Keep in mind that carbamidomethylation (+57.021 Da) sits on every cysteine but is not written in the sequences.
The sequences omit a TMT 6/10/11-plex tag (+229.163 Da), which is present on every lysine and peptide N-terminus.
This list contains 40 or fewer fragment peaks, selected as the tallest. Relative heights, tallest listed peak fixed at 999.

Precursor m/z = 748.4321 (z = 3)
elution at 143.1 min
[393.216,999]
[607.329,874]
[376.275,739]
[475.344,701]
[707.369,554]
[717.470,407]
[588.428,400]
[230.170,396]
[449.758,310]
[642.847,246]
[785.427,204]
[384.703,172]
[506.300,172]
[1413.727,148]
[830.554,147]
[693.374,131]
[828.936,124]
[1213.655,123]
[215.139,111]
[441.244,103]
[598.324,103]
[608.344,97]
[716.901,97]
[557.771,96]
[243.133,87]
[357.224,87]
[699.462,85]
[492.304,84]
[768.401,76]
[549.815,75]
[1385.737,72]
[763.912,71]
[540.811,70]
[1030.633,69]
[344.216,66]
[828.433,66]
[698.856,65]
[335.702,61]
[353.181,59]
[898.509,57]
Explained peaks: 215.139 is internal EI-CO; 230.170 is intact tag; 243.133 is internal EI; 335.702 is b3(2+); 376.275 is y1; 384.703 is b4-NH3(2+); 393.216 is b4(2+); 441.244 is b5-NH3(2+); 449.758 is b5(2+); 475.344 is y2; 506.300 is b6(2+); 540.811 is b7-H2O(2+); 549.815 is b7(2+); 588.428 is y3; 598.324 is b8-H2O(2+); 607.329 is b8(2+); 642.847 is b9(2+); 698.856 is b10-NH3(2+); 699.462 is y4-H2O; 707.369 is b10(2+); 717.470 is y4; 763.912 is b11(2+); 768.401 is b4-NH3; 785.427 is b4; 828.433 is b12(2+); 828.936 is b12(2+) 13C; 830.554 is y5; 898.509 is b5; 1030.633 is y7; 1213.655 is b8; 1385.737 is a10; 1413.727 is b10
Sequences that fit:
- RFHDIISDAEIEIVK: near certain
PTMs: only the fixed ones
Matched intensity: 92%
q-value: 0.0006
Protein: Prolyl 4-hydroxylase subunit alpha-1 (P4HA1, P13674)
Residues: 339-353
Precursor neutral mass: 2242.274 Da
Peptide ends: one end was not made by the enzyme

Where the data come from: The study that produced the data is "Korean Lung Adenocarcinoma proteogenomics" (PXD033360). The sample derives from Homo sapiens. Experimental condition: material: lung tissue; clinical group: never-smoker lung adenocarcinoma without EGFR or ALK alteration; extract: tryptic peptides, high-pH reversed-phase fraction, global proteome; fraction: 12. Proteins were cut into peptides with trypsin. Acquisition details: instrument Q Exactive, fragmentation HCD.